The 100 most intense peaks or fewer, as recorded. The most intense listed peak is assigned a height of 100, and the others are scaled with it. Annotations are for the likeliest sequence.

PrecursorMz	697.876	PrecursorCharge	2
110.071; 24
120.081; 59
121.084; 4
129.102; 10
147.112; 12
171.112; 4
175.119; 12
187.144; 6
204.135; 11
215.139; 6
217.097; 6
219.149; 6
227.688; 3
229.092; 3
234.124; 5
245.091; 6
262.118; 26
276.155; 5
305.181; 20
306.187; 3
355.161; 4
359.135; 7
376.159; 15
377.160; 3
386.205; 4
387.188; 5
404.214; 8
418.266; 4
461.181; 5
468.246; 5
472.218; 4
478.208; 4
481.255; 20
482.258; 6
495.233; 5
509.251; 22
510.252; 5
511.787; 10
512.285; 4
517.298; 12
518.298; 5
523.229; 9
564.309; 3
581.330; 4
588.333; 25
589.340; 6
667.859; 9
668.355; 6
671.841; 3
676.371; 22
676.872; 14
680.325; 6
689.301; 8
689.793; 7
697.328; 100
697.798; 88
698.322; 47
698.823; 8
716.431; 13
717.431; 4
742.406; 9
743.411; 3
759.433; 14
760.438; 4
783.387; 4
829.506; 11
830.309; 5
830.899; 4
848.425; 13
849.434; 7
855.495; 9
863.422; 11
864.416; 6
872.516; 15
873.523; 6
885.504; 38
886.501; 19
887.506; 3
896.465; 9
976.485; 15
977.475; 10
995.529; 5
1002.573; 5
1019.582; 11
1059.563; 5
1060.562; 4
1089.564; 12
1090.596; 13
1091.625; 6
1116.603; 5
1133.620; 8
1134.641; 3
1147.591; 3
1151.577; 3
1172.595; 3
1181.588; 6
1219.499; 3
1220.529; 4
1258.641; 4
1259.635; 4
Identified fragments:
- 147.112: y1 +K
- 276.155: y2 +E
- 404.214: y3 +Q
- 517.298: y4 +L
- 588.333: y5 +A
- 759.433: y6 +K[Carbamyl]
- 872.516: y7 +L
- 1019.582: y8 +F
- 1133.620: y9 +N
- 262.118: b2 +FN
- 376.159: b3 +N
- 523.229: b4 +F
- 129.102: y1-H2O
- 386.205: y3-H2O
- 387.188: y3-NH3
- 742.406: y6-NH3
- 855.495: y7-NH3
- 1002.573: y8-NH3
- 1116.603: y9-NH3
- 245.091: b2-NH3
- 359.135: b3-NH3
- 234.124: a2
- 495.233: a4
- 120.081: Imm-F
- 121.084: Imm-F 13C
- 377.160: b3 13C
- 518.298: y4 13C
- 589.340: y5 13C
- 743.411: y6-NH3 13C
- 760.438: y6 13C
- 873.523: y7 13C
Ranked matches:
  FNNFLK[Carbamyl]ALQEK (prob. 90%)
Chemical formula: C64H99N17O18
Monoisotopic mass: 1393.7354 Da
Explained intensity: 29%
Cleavages seen: 9 of 10
Taxon: Homo sapiens
Observed mass: 1393.737 Da
Order not fixed by the main ion series: F1-N2

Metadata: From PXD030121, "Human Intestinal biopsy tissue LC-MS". The sample comes from Homo sapiens. Experimental condition: material: colon biopsy tissue; clinical group: severe ulcerative colitis; treatment: none (no infliximab history). The digest was prepared with trypsin. Setup: Orbitrap Exploris 480, HCD.